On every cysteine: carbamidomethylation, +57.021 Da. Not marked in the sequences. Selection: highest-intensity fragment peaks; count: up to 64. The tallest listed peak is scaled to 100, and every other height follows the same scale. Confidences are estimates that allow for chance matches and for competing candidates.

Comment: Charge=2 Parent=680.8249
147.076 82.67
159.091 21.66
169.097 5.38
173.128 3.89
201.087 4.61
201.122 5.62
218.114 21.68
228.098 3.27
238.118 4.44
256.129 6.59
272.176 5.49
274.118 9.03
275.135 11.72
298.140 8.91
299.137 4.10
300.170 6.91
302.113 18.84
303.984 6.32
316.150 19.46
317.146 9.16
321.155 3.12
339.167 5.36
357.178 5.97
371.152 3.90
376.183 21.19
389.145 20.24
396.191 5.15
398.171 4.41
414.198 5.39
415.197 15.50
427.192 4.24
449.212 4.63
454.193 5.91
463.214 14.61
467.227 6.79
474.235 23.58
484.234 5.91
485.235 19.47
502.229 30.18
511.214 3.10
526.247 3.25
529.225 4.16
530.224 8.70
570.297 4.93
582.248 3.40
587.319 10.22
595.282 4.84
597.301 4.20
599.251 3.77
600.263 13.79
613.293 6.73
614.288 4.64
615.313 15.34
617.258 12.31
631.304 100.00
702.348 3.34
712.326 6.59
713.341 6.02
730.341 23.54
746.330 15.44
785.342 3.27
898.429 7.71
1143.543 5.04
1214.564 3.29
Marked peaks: 147.076 = y1, 201.087 = y2-NH3, 218.114 = y2, 1143.543 = b10, 1214.564 = b11
Call: EQALEELVACAQ, 40%

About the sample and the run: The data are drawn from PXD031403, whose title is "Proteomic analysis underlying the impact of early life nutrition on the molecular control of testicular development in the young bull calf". Organism(s): Bos taurus. Sample details: material: testes parenchyma. Protein digestion was performed with trypsin. The instrument was Q Exactive, and the fragmentation method was HCD.